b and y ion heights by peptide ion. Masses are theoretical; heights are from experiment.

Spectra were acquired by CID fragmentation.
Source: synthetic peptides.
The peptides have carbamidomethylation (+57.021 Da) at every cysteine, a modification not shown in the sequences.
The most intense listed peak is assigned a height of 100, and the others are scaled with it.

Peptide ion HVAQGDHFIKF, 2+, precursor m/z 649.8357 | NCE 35
* x 237.135, intensity 28, id b2
* x 294.181, intensity 27, id y2
* x 308.172, intensity 4, id b3
* x 373.172, intensity 13, id b7++
* x 403.713, intensity 3, id y6++
* x 407.265, intensity 10, id y3
* x 432.224, intensity 8, id y7++
* x 436.230, intensity 5, id b4
* x 446.707, intensity 54, id b8++
* x 493.252, intensity 7, id b5
* x 496.253, intensity 7, id y8++
* x 503.249, intensity 82, id b9++
* x 531.772, intensity 2, id y9++
* x 554.334, intensity 12, id y4
* x 567.296, intensity 100, id b10++
* x 581.306, intensity 20, id y10++
* x 608.279, intensity 33, id b6
* x 691.393, intensity 29, id y5
* x 745.338, intensity 12, id b7
* x 806.420, intensity 4, id y6
* x 863.441, intensity 11, id y7
* x 892.406, intensity 28, id b8
* x 991.500, intensity 5, id y8
* x 1005.490, intensity 79, id b9
* x 1062.537, intensity 94, id y9
* x 1133.585, intensity 2, id b10
* x 1161.605, intensity 5, id y10

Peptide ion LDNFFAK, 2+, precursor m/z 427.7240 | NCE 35
* x 147.113, intensity 6, id y1
* x 218.150, intensity 7, id y2
* x 229.118, intensity 37, id b2
* x 313.668, intensity 1, id y5++
* x 343.161, intensity 15, id b3
* x 365.218, intensity 11, id y3
* x 490.230, intensity 3, id b4
* x 512.287, intensity 14, id y4
* x 626.330, intensity 100, id y5
* x 637.298, intensity 3, id b5
* x 708.335, intensity 4, id b6
* x 741.357, intensity 46, id y6

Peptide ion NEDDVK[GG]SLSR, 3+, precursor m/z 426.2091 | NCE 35
* x 175.119, intensity 4, id y1
* x 231.637, intensity 6, id y4++
* x 244.093, intensity 21, id b2
* x 262.151, intensity 31, id y2
* x 352.706, intensity 62, id y5++
* x 359.120, intensity 15, id b3
* x 375.235, intensity 20, id y3
* x 402.240, intensity 23, id y6++
* x 408.180, intensity 43, id b6++
* x 451.696, intensity 6, id b7++
* x 459.754, intensity 11, id y7++
* x 462.267, intensity 100, id y4
* x 474.147, intensity 10, id b4
* x 508.238, intensity 19, id b8++
* x 517.267, intensity 95, id y8++
* x 573.215, intensity 40, id b5
* x 581.789, intensity 15, id y9++
* x 704.405, intensity 2, id y5
* x 815.353, intensity 1, id b6

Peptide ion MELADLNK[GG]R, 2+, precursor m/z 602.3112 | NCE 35
* x 175.119, intensity 3, id y1
* x 261.090, intensity 62, id b2
* x 374.174, intensity 49, id b3
* x 380.209, intensity 7, id y5++
* x 415.728, intensity 5, id y6++
* x 417.257, intensity 21, id y2
* x 445.212, intensity 21, id b4
* x 472.270, intensity 100, id y7++
* x 515.255, intensity 3, id b8++
* x 531.300, intensity 52, id y3
* x 536.791, intensity 21, id y8++
* x 560.238, intensity 22, id b5
* x 644.384, intensity 40, id y4
* x 673.323, intensity 12, id b6
* x 759.411, intensity 97, id y5
* x 787.365, intensity 4, id b7
* x 830.448, intensity 82, id y6
* x 943.532, intensity 56, id y7
* x 1029.503, intensity 7, id b8
* x 1072.575, intensity 5, id y8

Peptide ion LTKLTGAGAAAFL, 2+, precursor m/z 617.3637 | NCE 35
* x 215.139, intensity 5, id b2
* x 279.170, intensity 42, id y2
* x 343.234, intensity 12, id b3
* x 350.207, intensity 6, id y3
* x 407.245, intensity 1, id b9++
* x 421.245, intensity 12, id y4
* x 442.764, intensity 3, id b10++
* x 456.318, intensity 18, id b4
* x 478.282, intensity 13, id b11++
* x 492.282, intensity 8, id y5
* x 510.298, intensity 7, id y11++
* x 549.303, intensity 17, id y6
* x 551.816, intensity 66, id b12++
* x 557.366, intensity 42, id b5
* x 560.822, intensity 25, id y12++
* x 677.362, intensity 39, id y8
* x 685.424, intensity 35, id b7
* x 742.446, intensity 13, id b8
* x 778.409, intensity 23, id y9
* x 813.483, intensity 28, id b9
* x 884.520, intensity 28, id b10
* x 891.493, intensity 15, id y10
* x 955.557, intensity 100, id b11
* x 1019.588, intensity 22, id y11
* x 1102.625, intensity 8, id b12
* x 1120.636, intensity 3, id y12

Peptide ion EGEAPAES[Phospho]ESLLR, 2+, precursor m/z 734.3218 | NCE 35
* x 288.203, intensity 6, id y2
* x 316.114, intensity 5, id b3
* x 387.151, intensity 5, id b4
* x 392.684, intensity 6, id y6++
* x 401.287, intensity 5, id y3
* x 457.205, intensity 2, id y7++
* x 484.204, intensity 3, id b5
* x 488.319, intensity 13, id y4
* x 492.724, intensity 38, id y8++
* x 541.250, intensity 100, id y9++
* x 555.241, intensity 14, id b6
* x 576.768, intensity 31, id y10++
* x 617.362, intensity 30, id y5
* x 641.290, intensity 32, id y11++
* x 669.800, intensity 6, id y12++
* x 684.284, intensity 6, id b7
* x 784.360, intensity 14, id y6
* x 913.403, intensity 7, id y7
* x 980.324, intensity 6, id b9
* x 984.440, intensity 11, id y8
* x 1081.493, intensity 63, id y9
* x 1152.530, intensity 6, id y10
* x 1180.441, intensity 2, id b11
* x 1281.572, intensity 3, id y11
* x 1293.525, intensity 5, id b12

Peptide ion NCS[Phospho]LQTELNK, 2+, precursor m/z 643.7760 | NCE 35
* x 261.156, intensity 19, id y2
* x 275.081, intensity 35, id b2
* x 302.669, intensity 1, id y5++
* x 374.240, intensity 34, id y3
* x 423.240, intensity 4, id y7++
* x 442.079, intensity 12, id b3
* x 503.282, intensity 29, id y4
* x 506.739, intensity 4, id y8++
* x 555.163, intensity 5, id b4
* x 586.755, intensity 35, id y9++
* x 604.330, intensity 100, id y5
* x 683.222, intensity 32, id b5
* x 732.389, intensity 61, id y6
* x 784.270, intensity 4, id b6
* x 845.473, intensity 32, id y7
* x 913.312, intensity 16, id b7
* x 1012.471, intensity 43, id y8
* x 1026.396, intensity 9, id b8
* x 1140.439, intensity 11, id b9

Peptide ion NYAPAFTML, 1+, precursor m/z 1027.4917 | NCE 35
* x 349.151, intensity 1, id b3
* x 511.258, intensity 2, id y4
* x 517.241, intensity 2, id b5
* x 664.309, intensity 15, id b6
* x 679.348, intensity 100, id y6
* x 750.385, intensity 28, id y7
* x 765.357, intensity 15, id b7
* x 896.397, intensity 25, id b8
* x 913.449, intensity 2, id y8

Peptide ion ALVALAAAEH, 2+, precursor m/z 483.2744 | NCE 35
* x 156.077, intensity 3, id y1
* x 185.128, intensity 22, id b2
* x 249.619, intensity 14, id y5++
* x 284.197, intensity 30, id b3
* x 285.119, intensity 14, id y2
* x 306.161, intensity 3, id y6++
* x 341.680, intensity 4, id y7++
* x 355.234, intensity 30, id b4
* x 356.156, intensity 36, id y3
* x 391.214, intensity 37, id y8++
* x 427.194, intensity 75, id y4
* x 447.756, intensity 10, id y9++
* x 468.318, intensity 100, id b5
* x 498.231, intensity 87, id y5
* x 539.355, intensity 64, id b6
* x 610.392, intensity 36, id b7
* x 611.315, intensity 78, id y6
* x 681.429, intensity 18, id b8
* x 682.352, intensity 67, id y7
* x 781.420, intensity 57, id y8
* x 810.472, intensity 4, id b9

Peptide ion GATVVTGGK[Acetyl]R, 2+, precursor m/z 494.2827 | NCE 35
* x 175.119, intensity 5, id y1
* x 230.114, intensity 7, id b3
* x 329.182, intensity 22, id b4
* x 330.195, intensity 3, id y6++
* x 345.224, intensity 5, id y2
* x 379.730, intensity 2, id y7++
* x 402.246, intensity 30, id y3
* x 428.250, intensity 54, id b5
* x 430.253, intensity 17, id y8++
* x 459.267, intensity 85, id y4
* x 465.772, intensity 2, id y9++
* x 529.298, intensity 49, id b6
* x 560.315, intensity 100, id y5
* x 586.320, intensity 15, id b7
* x 643.341, intensity 3, id b8
* x 659.383, intensity 85, id y6
* x 758.452, intensity 12, id y7
* x 813.446, intensity 9, id b9
* x 859.500, intensity 2, id y8

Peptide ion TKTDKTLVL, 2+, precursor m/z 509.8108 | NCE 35
* x 230.150, intensity 29, id b2
* x 231.170, intensity 12, id y2
* x 331.198, intensity 4, id b3
* x 394.729, intensity 2, id b7++
* x 444.263, intensity 100, id b8++
* x 445.302, intensity 3, id y4
* x 446.225, intensity 10, id b4
* x 459.287, intensity 6, id y8++
* x 573.397, intensity 4, id y5
* x 574.320, intensity 6, id b5
* x 675.367, intensity 3, id b6
* x 688.424, intensity 8, id y6
* x 788.451, intensity 17, id b7
* x 789.472, intensity 71, id y7
* x 887.520, intensity 12, id b8

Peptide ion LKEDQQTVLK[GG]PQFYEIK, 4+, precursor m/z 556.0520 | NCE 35
* x 242.186, intensity 13, id b2
* x 243.632, intensity 5, id b4++
* x 260.197, intensity 21, id y2
* x 276.655, intensity 1, id y4++
* x 307.661, intensity 2, id b5++
* x 350.189, intensity 4, id y5++
* x 371.229, intensity 11, id b3
* x 389.239, intensity 3, id y3
* x 414.219, intensity 5, id y6++
* x 422.214, intensity 21, id b7++
* x 427.240, intensity 14, id y9+++
* x 433.242, intensity 4, id b10+++
* x 460.262, intensity 8, id y10+++
* x 462.745, intensity 69, id y7++
* x 465.593, intensity 2, id b11+++
* x 471.748, intensity 21, id b8++
* x 486.256, intensity 8, id b4
* x 493.945, intensity 5, id y11+++
* x 508.279, intensity 8, id b12+++
* x 528.290, intensity 10, id b9++
* x 536.631, intensity 12, id y12+++
* x 579.317, intensity 3, id y13+++
* x 583.814, intensity 17, id y8++
* x 611.656, intensity 4, id b14+++
* x 614.314, intensity 8, id b5
* x 617.660, intensity 2, id y14+++
* x 640.356, intensity 100, id y9++
* x 649.359, intensity 51, id b10++
* x 654.670, intensity 22, id b15+++
* x 660.674, intensity 8, id y15+++
* x 689.890, intensity 37, id y10++
* x 692.365, intensity 2, id b16+++
* x 697.886, intensity 7, id b11++
* x 699.371, intensity 25, id y5
* x 703.372, intensity 11, id y16+++
* x 740.414, intensity 32, id y11++
* x 742.373, intensity 9, id b6
* x 761.915, intensity 3, id b12++
* x 804.443, intensity 3, id y12++
* x 827.430, intensity 4, id y6
* x 835.449, intensity 3, id b13++
* x 843.421, intensity 7, id b7
* x 916.981, intensity 1, id b14++
* x 924.483, intensity 21, id y7
* x 925.986, intensity 11, id y14++
* x 942.489, intensity 4, id b8
* x 981.502, intensity 4, id b15++
* x 1055.573, intensity 2, id b9

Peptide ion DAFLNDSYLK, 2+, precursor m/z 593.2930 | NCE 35
* x 187.071, intensity 6, id b2
* x 260.197, intensity 3, id y2
* x 334.140, intensity 41, id b3
* x 423.260, intensity 5, id y3
* x 447.224, intensity 18, id b4
* x 500.261, intensity 100, id y8++
* x 510.292, intensity 7, id y4
* x 535.779, intensity 3, id y9++
* x 561.267, intensity 6, id b5
* x 625.319, intensity 12, id y5
* x 676.294, intensity 3, id b6
* x 739.362, intensity 65, id y6
* x 763.326, intensity 2, id b7
* x 852.446, intensity 57, id y7
* x 926.389, intensity 3, id b8
* x 999.515, intensity 22, id y8
* x 1039.473, intensity 8, id b9

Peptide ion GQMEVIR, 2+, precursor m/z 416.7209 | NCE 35
* x 175.119, intensity 12, id y1
* x 186.087, intensity 38, id b2
* x 288.203, intensity 13, id y2
* x 317.128, intensity 12, id b3
* x 324.181, intensity 3, id y5++
* x 387.271, intensity 10, id y3
* x 388.210, intensity 13, id y6++
* x 446.170, intensity 5, id b4
* x 516.314, intensity 28, id y4
* x 545.239, intensity 10, id b5
* x 647.354, intensity 100, id y5
* x 658.323, intensity 13, id b6